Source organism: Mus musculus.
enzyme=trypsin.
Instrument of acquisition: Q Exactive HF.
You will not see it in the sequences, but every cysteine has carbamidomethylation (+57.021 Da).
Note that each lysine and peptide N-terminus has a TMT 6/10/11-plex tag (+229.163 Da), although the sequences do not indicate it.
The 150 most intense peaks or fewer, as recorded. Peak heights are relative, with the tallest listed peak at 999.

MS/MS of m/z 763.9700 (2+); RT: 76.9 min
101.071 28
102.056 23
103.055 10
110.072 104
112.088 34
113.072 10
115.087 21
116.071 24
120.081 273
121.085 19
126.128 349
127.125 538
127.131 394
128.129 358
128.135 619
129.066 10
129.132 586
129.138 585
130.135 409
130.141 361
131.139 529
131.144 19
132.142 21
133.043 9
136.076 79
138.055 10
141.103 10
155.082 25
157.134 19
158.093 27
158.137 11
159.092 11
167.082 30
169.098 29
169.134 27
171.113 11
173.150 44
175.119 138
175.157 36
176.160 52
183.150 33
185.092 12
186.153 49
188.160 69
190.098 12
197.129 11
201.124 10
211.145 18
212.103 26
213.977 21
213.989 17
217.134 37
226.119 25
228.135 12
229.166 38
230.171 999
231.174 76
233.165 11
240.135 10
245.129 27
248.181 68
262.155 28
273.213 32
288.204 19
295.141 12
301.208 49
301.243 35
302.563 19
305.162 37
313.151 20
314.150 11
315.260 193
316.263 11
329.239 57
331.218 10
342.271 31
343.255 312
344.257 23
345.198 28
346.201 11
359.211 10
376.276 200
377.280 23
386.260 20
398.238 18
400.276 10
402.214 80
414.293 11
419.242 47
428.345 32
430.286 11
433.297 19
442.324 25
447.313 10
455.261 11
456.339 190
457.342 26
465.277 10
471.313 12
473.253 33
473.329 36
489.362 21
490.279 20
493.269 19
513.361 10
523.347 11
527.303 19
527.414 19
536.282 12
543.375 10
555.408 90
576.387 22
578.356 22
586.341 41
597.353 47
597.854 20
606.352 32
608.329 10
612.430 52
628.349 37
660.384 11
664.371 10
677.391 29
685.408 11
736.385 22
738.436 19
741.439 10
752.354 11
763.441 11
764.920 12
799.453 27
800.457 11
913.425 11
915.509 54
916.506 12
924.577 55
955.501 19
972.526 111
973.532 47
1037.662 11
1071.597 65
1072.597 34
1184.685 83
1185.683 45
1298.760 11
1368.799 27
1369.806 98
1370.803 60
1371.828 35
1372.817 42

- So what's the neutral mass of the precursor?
  1525.925 Da, which is the difference m/z − 1.00728 multiplied by 2.

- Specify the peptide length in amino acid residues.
  Residue count: 13.

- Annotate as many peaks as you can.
  175.119 (y1); 419.242 (y3); 490.279 (y4); 660.384 (y6); 915.509 (y9); 972.526 (y10); 1071.597 (y11); 1184.685 (y12); 343.255 (b1); 456.339 (b2); 555.408 (b3); 612.430 (b4); 924.577 (b8); 1037.662 (b9); 158.093 (y1-NH3); 305.162 (y2-NH3); 402.214 (y3-NH3); 473.253 (y4-NH3); 586.341 (y5-NH3); 955.501 (y10-NH3); 527.303 (y11-H2O^2+); 315.260 (a1); 428.345 (a2); 527.414 (a3); 212.103 (int(GPG)); 313.151 (int(GPGT)); 112.088 (imm R-NH3); 120.081 (imm F); 230.171 (whole tag); 126.128 (tag reporter); 127.125 (tag reporter); 127.131 (tag reporter); 128.129 (tag reporter); 128.135 (tag reporter); 129.132 (tag reporter); 129.138 (tag reporter); 130.135 (tag reporter); 130.141 (tag reporter); 131.139 (tag reporter); 131.144 (tag reporter); 121.085 (imm F isotope); 132.142 (tag reporter isotope); 231.174 (whole tag isotope); 316.263 (a1 isotope); 344.257 (b1 isotope); 457.342 (b2 isotope); 916.506 (y9 isotope); 973.532 (y10 isotope); 1072.597 (y11 isotope); 1185.683 (y12 isotope)

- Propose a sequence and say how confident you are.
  {"ILVGPGTGIAPFR": 0.99}

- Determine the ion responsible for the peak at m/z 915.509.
  m/z 915.509 is due to y9, that is, the last 9 residues (PGTGIAPFR), charge 1+.

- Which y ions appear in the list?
  y1, y3, y4, y6, y9, y10, y11 and y12.

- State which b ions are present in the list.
  b1, b2, b3, b4, b8 and b9.